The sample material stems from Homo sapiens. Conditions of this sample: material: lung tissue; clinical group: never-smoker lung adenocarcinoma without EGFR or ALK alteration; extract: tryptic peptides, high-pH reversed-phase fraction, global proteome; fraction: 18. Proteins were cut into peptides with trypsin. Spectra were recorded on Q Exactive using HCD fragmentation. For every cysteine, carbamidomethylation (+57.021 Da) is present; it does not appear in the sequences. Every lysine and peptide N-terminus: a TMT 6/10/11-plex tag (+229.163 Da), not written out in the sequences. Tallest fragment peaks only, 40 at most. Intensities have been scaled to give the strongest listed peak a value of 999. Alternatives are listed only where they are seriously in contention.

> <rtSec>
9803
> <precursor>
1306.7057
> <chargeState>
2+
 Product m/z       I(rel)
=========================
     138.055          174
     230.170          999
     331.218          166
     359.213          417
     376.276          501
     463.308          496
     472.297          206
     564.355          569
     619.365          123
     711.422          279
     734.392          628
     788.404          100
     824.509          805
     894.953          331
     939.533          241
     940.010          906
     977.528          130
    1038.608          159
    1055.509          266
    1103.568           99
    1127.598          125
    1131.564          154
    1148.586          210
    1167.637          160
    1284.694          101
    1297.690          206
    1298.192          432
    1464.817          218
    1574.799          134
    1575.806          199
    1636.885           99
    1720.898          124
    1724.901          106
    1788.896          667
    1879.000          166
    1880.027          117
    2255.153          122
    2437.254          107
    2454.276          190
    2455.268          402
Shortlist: {"EIFDSRGNPTVEVDLFTSK": "99%"}
PTMs: only the fixed ones; Molecular formula: C111[13C]8H188N26[15N]2O37; Monoisotopic mass: 2611.3899 Da; Explained intensity: 83%; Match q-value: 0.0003; From protein: Alpha-enolase (ENO1, P06733); Location: 10-28; Species: Homo sapiens; Measured neutral mass: 2611.397 Da
Peaks accounted for:
| m/z | ion |
|---|---|
| 376.276 | y1 |
| 463.308 | y2 |
| 564.355 | y3 |
| 711.422 | y4 |
| 824.509 | y5 |
| 939.533 | y6 |
| 1038.608 | y7 |
| 1167.637 | y8 |
| 1464.817 | y11 |
| 1879.000 | y15 |
| 940.010 | y15(2+) |
| 1127.598 | y18(2+) |
| 359.213 | b1 |
| 472.297 | b2 |
| 619.365 | b3 |
| 734.392 | b4 |
| 977.528 | b6 |
| 1148.586 | b8 |
| 1574.799 | b12 |
| 1788.896 | b14 |
| 894.953 | b14(2+) |
| 1131.564 | b8-17 |
| 331.218 | a1 |
| 1297.690 | parent-18(2+) |
| 1298.192 | parent-17(2+) |
| 230.170 | intact tag |
| 1575.806 | b12 M+1 |